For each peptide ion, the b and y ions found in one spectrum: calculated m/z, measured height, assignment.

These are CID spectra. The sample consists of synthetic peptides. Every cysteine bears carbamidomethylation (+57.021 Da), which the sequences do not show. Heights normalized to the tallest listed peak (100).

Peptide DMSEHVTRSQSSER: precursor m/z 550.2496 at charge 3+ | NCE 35
> 175.119 | 5 = y1
> 196.100 | 1 = y3^2+
> 247.075 | 6 = b2
> 304.162 | 1 = y2
> 334.107 | 2 = b3
> 347.162 | 1 = y6^2+
> 350.142 | 1 = b6^2+
> 391.194 | 1 = y3
> 400.666 | 1 = b7^2+
> 425.212 | 4 = y7^2+
> 463.149 | 2 = b4
> 475.736 | 22 = y8^2+
> 478.226 | 9 = y4
> 478.716 | 9 = b8^2+
> 522.232 | 3 = b9^2+
> 525.270 | 20 = y9^2+
> 586.262 | 6 = b10^2+
> 593.800 | 60 = y10^2+
> 600.208 | 6 = b5
> 606.284 | 2 = y5
> 629.778 | 2 = b11^2+
> 658.321 | 24 = y11^2+
> 673.294 | 1 = b12^2+
> 693.316 | 12 = y6
> 699.277 | 7 = b6
> 701.837 | 100 = y12^2+
> 737.815 | 16 = b13^2+
> 767.357 | 1 = y13^2+
> 800.324 | 1 = b7
> 849.417 | 1 = y7
> 950.465 | 1 = y8
> 956.425 | 1 = b8
> 1043.458 | 1 = b9
> 1171.516 | 1 = b10

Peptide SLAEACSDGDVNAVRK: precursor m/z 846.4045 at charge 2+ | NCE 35
> 272.160 | 10 = b3
> 303.214 | 13 = y2
> 401.203 | 9 = b4
> 402.282 | 8 = y3
> 472.240 | 10 = b5
> 473.319 | 9 = y4
> 530.773 | 6 = y10^2+
> 587.362 | 34 = y5
> 610.788 | 10 = y11^2+
> 632.271 | 10 = b6
> 646.307 | 47 = y12^2+
> 686.431 | 100 = y6
> 710.828 | 31 = y13^2+
> 719.303 | 4 = b7
> 746.346 | 80 = y14^2+
> 773.352 | 4 = b15^2+
> 801.458 | 21 = y7
> 834.330 | 31 = b8
> 858.479 | 100 = y8
> 891.351 | 2 = b9
> 973.506 | 29 = y9
> 1006.378 | 30 = b10
> 1060.538 | 60 = y10
> 1105.447 | 5 = b11
> 1219.490 | 3 = b12
> 1220.569 | 68 = y11
> 1290.527 | 6 = b13
> 1291.606 | 46 = y12
> 1389.595 | 7 = b14
> 1420.649 | 12 = y13
> 1491.686 | 6 = y14
> 1545.696 | 8 = b15
> 1604.770 | 1 = y15

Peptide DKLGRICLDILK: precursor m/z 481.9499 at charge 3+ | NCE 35
> 147.113 | 4 = y1
> 179.110 | 1 = b3^2+
> 187.144 | 1 = y3^2+
> 244.129 | 8 = b2
> 260.197 | 4 = y2
> 285.672 | 1 = b5^2+
> 301.200 | 1 = y5^2+
> 342.214 | 1 = b6^2+
> 357.213 | 7 = b3
> 373.281 | 15 = y3
> 381.215 | 2 = y6^2+
> 414.235 | 3 = b4
> 422.229 | 2 = b7^2+
> 437.757 | 17 = y7^2+
> 488.308 | 1 = y4
> 515.807 | 2 = y8^2+
> 536.284 | 15 = b9^2+
> 544.318 | 42 = y9^2+
> 570.336 | 4 = b5
> 592.826 | 18 = b10^2+
> 600.860 | 100 = y10^2+
> 601.392 | 99 = y5
> 649.368 | 14 = b11^2+
> 664.908 | 1 = y11^2+
> 683.420 | 1 = b6
> 761.423 | 1 = y6
> 843.451 | 1 = b7
> 874.507 | 1 = y7
> 956.535 | 1 = b8
> 1071.562 | 1 = b9
> 1184.646 | 1 = b10

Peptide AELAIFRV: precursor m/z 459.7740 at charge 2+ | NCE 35
> 201.087 | 48 = b2
> 267.674 | 1 = y4^2+
> 274.187 | 11 = y2
> 303.192 | 1 = y5^2+
> 314.171 | 40 = b3
> 359.734 | 32 = y6^2+
> 385.208 | 49 = b4
> 401.235 | 100 = b7^2+
> 421.256 | 84 = y3
> 424.255 | 2 = y7^2+
> 498.292 | 47 = b5
> 534.340 | 82 = y4
> 605.377 | 78 = y5
> 645.361 | 8 = b6
> 718.461 | 80 = y6
> 801.462 | 22 = b7
> 847.504 | 1 = y7

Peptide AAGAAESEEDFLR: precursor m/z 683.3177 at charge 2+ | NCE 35
> 200.103 | 3 = b3
> 271.140 | 14 = b4
> 288.203 | 12 = y2
> 342.177 | 14 = b5
> 404.695 | 1 = y6^2+
> 435.271 | 21 = y3
> 448.211 | 1 = y7^2+
> 471.220 | 18 = b6
> 512.733 | 2 = y8^2+
> 548.251 | 6 = y9^2+
> 550.298 | 22 = y4
> 558.252 | 7 = b7
> 583.770 | 3 = y10^2+
> 612.281 | 28 = y11^2+
> 647.799 | 10 = y12^2+
> 679.341 | 1 = y5
> 687.294 | 1 = b8
> 808.384 | 34 = y6
> 816.337 | 8 = b9
> 895.416 | 100 = y7
> 931.364 | 11 = b10
> 1024.458 | 64 = y8
> 1078.432 | 11 = b11
> 1095.495 | 55 = y9
> 1166.532 | 3 = y10
> 1191.516 | 8 = b12
> 1223.554 | 5 = y11
> 1294.591 | 1 = y12

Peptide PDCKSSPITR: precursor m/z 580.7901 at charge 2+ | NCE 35
> 175.119 | 7 = y1
> 213.087 | 1 = b2
> 276.167 | 3 = y2
> 287.171 | 2 = y5^2+
> 294.626 | 2 = b5^2+
> 330.687 | 11 = y6^2+
> 338.142 | 2 = b6^2+
> 373.118 | 6 = b3
> 386.668 | 4 = b7^2+
> 389.251 | 1 = y3
> 394.735 | 100 = y7^2+
> 443.210 | 7 = b8^2+
> 486.303 | 3 = y4
> 493.734 | 3 = b9^2+
> 501.213 | 5 = b4
> 588.245 | 5 = b5
> 660.367 | 15 = y6
> 675.277 | 2 = b6
> 772.329 | 12 = b7
> 788.462 | 17 = y7
> 885.413 | 4 = b8
> 986.461 | 5 = b9
> 1063.520 | 1 = y9

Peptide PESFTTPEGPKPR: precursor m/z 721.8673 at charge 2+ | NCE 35
> 227.103 | 8 = b2
> 272.172 | 5 = y2
> 314.135 | 10 = b3
> 342.195 | 2 = y6^2+
> 390.722 | 2 = y7^2+
> 400.267 | 1 = y3
> 441.246 | 3 = y8^2+
> 461.203 | 5 = b4
> 491.769 | 3 = y9^2+
> 497.319 | 3 = y4
> 554.341 | 38 = y5
> 562.251 | 5 = b5
> 565.304 | 6 = y10^2+
> 586.285 | 7 = b11^2+
> 608.820 | 70 = y11^2+
> 663.298 | 9 = b6
> 673.341 | 13 = y12^2+
> 683.383 | 5 = y6
> 760.351 | 1 = b7
> 780.436 | 100 = y7
> 881.484 | 38 = y8
> 889.394 | 7 = b8
> 946.415 | 2 = b9
> 982.532 | 38 = y9
> 1043.468 | 1 = b10
> 1129.600 | 10 = y10
> 1171.563 | 7 = b11
> 1216.632 | 22 = y11
> 1268.616 | 1 = b12
> 1345.675 | 2 = y12

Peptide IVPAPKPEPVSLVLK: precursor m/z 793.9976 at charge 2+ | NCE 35
> 260.197 | 1 = y2
> 310.213 | 1 = b3
> 352.229 | 1 = b7^2+
> 359.265 | 1 = y3
> 378.255 | 1 = y7^2+
> 381.250 | 1 = b4
> 416.750 | 1 = b8^2+
> 465.276 | 1 = b9^2+
> 472.349 | 1 = y4
> 478.302 | 1 = b5
> 491.303 | 1 = y9^2+
> 555.350 | 1 = y10^2+
> 558.327 | 4 = b11^2+
> 559.381 | 1 = y5
> 603.876 | 17 = y11^2+
> 606.397 | 1 = b6
> 614.869 | 2 = b12^2+
> 639.395 | 2 = y12^2+
> 658.450 | 1 = y6
> 687.921 | 100 = y13^2+
> 703.450 | 1 = b7
> 720.945 | 1 = b14^2+
> 737.456 | 4 = y14^2+
> 755.503 | 3 = y7
> 832.493 | 1 = b8
> 884.545 | 1 = y8
> 929.545 | 1 = b9
> 981.598 | 24 = y9
> 1028.614 | 1 = b10
> 1109.693 | 1 = y10
> 1115.646 | 3 = b11
> 1206.746 | 10 = y11
> 1228.730 | 2 = b12
> 1277.783 | 1 = y12
> 1327.798 | 2 = b13
> 1374.836 | 4 = y13
> 1440.882 | 1 = b14
> 1473.904 | 1 = y14

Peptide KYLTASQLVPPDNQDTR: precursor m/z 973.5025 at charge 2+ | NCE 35
> 276.167 | 1 = y2
> 292.166 | 1 = b2
> 391.194 | 1 = y3
> 405.250 | 1 = b3
> 453.258 | 1 = b8^2+
> 471.717 | 1 = y8^2+
> 506.297 | 1 = b4
> 519.252 | 1 = y4
> 521.252 | 1 = y9^2+
> 551.319 | 1 = b10^2+
> 577.334 | 2 = b5
> 577.794 | 2 = y10^2+
> 633.295 | 6 = y5
> 657.359 | 1 = b12^2+
> 664.366 | 1 = b6
> 685.339 | 1 = y12^2+
> 714.380 | 1 = b13^2+
> 748.322 | 4 = y6
> 771.381 | 1 = y14^2+
> 778.409 | 1 = b14^2+
> 792.425 | 3 = b7
> 835.923 | 1 = b15^2+
> 845.375 | 3 = y7
> 886.447 | 1 = b16^2+
> 905.509 | 8 = b8
> 909.455 | 3 = y16^2+
> 942.428 | 100 = y8
> 1004.578 | 62 = b9
> 1041.496 | 9 = y9
> 1101.630 | 1 = b10
> 1154.580 | 4 = y10
> 1198.683 | 1 = b11
> 1282.639 | 1 = y11
> 1313.710 | 4 = b12
> 1369.671 | 4 = y12
> 1427.753 | 1 = b13
> 1440.708 | 1 = y13
> 1541.755 | 1 = y14
> 1555.812 | 1 = b14
> 1654.839 | 1 = y15
> 1670.838 | 4 = b15
> 1771.886 | 1 = b16
> 1817.903 | 1 = y16

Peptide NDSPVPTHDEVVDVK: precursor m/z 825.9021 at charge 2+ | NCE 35
> 246.181 | 8 = y2
> 317.109 | 4 = b3
> 361.208 | 6 = y3
> 402.211 | 1 = y7^2+
> 414.162 | 4 = b4
> 424.698 | 1 = b8^2+
> 460.277 | 3 = y4
> 470.740 | 2 = y8^2+
> 513.230 | 7 = b5
> 521.264 | 1 = y9^2+
> 559.345 | 5 = y5
> 569.791 | 26 = y10^2+
> 596.267 | 2 = b11^2+
> 610.283 | 1 = b6
> 619.325 | 9 = y11^2+
> 645.802 | 1 = b12^2+
> 667.851 | 25 = y12^2+
> 688.388 | 5 = y6
> 703.315 | 8 = b13^2+
> 711.331 | 100 = b7
> 711.367 | 100 = y13^2+
> 752.849 | 5 = b14^2+
> 768.881 | 3 = y14^2+
> 803.415 | 13 = y7
> 848.390 | 2 = b8
> 940.473 | 3 = y8
> 963.417 | 5 = b9
> 1041.521 | 3 = y9
> 1092.459 | 4 = b10
> 1138.574 | 88 = y10
> 1191.528 | 6 = b11
> 1237.642 | 4 = y11
> 1290.596 | 10 = b12
> 1334.695 | 12 = y12
> 1405.623 | 33 = b13
> 1421.727 | 1 = y13
> 1504.691 | 8 = b14

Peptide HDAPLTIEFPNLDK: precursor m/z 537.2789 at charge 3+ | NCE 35
> 188.116 | 1 = y3^2+
> 211.095 | 4 = b4^2+
> 245.137 | 2 = y4^2+
> 253.093 | 4 = b2
> 262.140 | 14 = y2
> 293.663 | 8 = y5^2+
> 318.161 | 11 = b6^2+
> 324.130 | 3 = b3
> 367.198 | 27 = y6^2+
> 374.703 | 51 = b7^2+
> 421.183 | 6 = b4
> 431.719 | 16 = y7^2+
> 439.224 | 100 = b8^2+
> 488.261 | 37 = y8^2+
> 489.267 | 8 = y4
> 512.759 | 75 = b9^2+
> 534.267 | 1 = b5
> 561.285 | 7 = b10^2+
> 586.320 | 78 = y5
> 595.327 | 1 = y10^2+
> 618.306 | 9 = b11^2+
> 635.315 | 43 = b6
> 674.848 | 32 = b12^2+
> 679.372 | 12 = y12^2+
> 732.362 | 15 = b13^2+
> 733.388 | 87 = y6
> 748.399 | 25 = b7
> 862.430 | 58 = y7
> 877.441 | 31 = b8
> 975.515 | 5 = y8
> 1024.510 | 2 = b9
> 1076.562 | 1 = y9
> 1121.563 | 1 = b10

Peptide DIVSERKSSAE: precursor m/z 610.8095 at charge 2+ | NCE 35
> 219.098 | 4 = y2
> 229.118 | 29 = b2
> 261.132 | 1 = y5^2+
> 306.130 | 2 = y3
> 328.187 | 9 = b3
> 339.182 | 2 = y6^2+
> 393.162 | 3 = y4
> 403.704 | 1 = y7^2+
> 415.219 | 3 = b4
> 447.220 | 29 = y8^2+
> 458.248 | 6 = b8^2+
> 496.754 | 100 = y9^2+
> 501.764 | 6 = b9^2+
> 521.257 | 6 = y5
> 537.283 | 9 = b10^2+
> 544.261 | 8 = b5
> 553.296 | 89 = y10^2+
> 677.358 | 31 = y6
> 700.362 | 7 = b6
> 806.400 | 13 = y7
> 828.457 | 26 = b7
> 893.432 | 71 = y8
> 915.489 | 9 = b8
> 992.501 | 37 = y9
> 1002.521 | 2 = b9
> 1073.559 | 3 = b10

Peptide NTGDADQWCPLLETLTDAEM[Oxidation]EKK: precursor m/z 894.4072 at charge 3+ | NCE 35
> 273.119 | 1 = b3
> 275.208 | 1 = y2
> 276.147 | 1 = y4^2+
> 376.186 | 2 = y6^2+
> 388.146 | 3 = b4
> 404.250 | 1 = y3
> 459.183 | 4 = b5
> 484.224 | 2 = y8^2+
> 540.766 | 3 = y9^2+
> 551.286 | 4 = y4
> 574.210 | 6 = b6
> 591.290 | 3 = y10^2+
> 655.811 | 4 = y11^2+
> 680.328 | 3 = y5
> 702.269 | 6 = b7
> 712.353 | 6 = y12^2+
> 751.365 | 10 = y6
> 817.421 | 35 = y14^2+
> 866.392 | 33 = y7
> 888.348 | 1 = b8
> 897.437 | 8 = y15^2+
> 967.440 | 10 = y8
> 990.476 | 100 = y16^2+
> 1048.379 | 4 = b9
> 1054.506 | 37 = y17^2+
> 1080.524 | 6 = y9
> 1112.019 | 58 = y18^2+
> 1145.432 | 2 = b10
> 1147.538 | 40 = y19^2+
> 1181.572 | 4 = y10
> 1205.051 | 16 = y20^2+
> 1233.562 | 93 = y21^2+
> 1258.516 | 4 = b11
> 1268.054 | 3 = b22^2+
> 1310.614 | 4 = y11
> 1371.600 | 2 = b12
> 1423.698 | 1 = y12
> 1500.642 | 1 = b13
> 1601.690 | 1 = b14
> 1633.835 | 1 = y14
> 1815.822 | 1 = b16